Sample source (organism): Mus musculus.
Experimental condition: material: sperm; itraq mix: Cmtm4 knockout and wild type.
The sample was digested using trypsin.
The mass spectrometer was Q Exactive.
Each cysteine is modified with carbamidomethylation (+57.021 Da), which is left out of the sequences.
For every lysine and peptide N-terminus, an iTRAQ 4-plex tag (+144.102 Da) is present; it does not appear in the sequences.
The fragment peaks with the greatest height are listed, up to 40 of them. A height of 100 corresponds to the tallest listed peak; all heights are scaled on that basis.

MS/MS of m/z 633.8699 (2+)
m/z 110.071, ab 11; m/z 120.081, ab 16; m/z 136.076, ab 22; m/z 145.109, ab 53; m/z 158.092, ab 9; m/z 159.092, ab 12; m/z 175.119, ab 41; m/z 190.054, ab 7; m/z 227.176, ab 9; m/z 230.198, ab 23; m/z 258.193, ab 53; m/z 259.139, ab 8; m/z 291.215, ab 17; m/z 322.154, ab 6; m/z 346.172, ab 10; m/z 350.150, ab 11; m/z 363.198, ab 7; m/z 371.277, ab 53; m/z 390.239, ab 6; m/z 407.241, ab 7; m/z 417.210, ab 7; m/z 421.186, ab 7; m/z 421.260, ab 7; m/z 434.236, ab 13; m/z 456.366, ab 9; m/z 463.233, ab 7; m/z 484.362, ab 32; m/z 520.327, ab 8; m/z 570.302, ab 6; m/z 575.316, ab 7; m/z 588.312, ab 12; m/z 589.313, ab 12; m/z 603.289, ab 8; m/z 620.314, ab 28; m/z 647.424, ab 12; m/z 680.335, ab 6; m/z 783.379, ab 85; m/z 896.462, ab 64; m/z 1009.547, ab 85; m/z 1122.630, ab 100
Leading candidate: LLIYWASTR
P(correct): 0.99
Mods: only the fixed ones
Formula: C58[13C]3H95N14[15N]O14
Intensity explained: 76%
Bonds covered: 7 of 8
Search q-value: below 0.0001
Precursor neutral mass: 1265.725 Da
Ions assigned:
y(1) +R 175.119
y(3) +ST 363.198
y(4) +A 434.236
y(5) +W 620.314
y(6) +Y 783.379
y(7) +I 896.462
y(8) +L 1009.547
b(1) +L 258.193
b(2) +L 371.277
b(3) +I 484.362
b(4) +Y 647.424
y(1)-NH3 158.092
y(2)-NH3 259.139
y(3)-NH3 346.172
y(4)-NH3 417.210
y(5)-NH3 603.289
a(1) 230.198
a(3) 456.366
internal LI 227.176
internal YW-CO 322.154
internal YW 350.150
internal LIY 390.239
internal YWA 421.186
internal IYW 463.233
imm Y 136.076
imm W 159.092
whole tag 145.109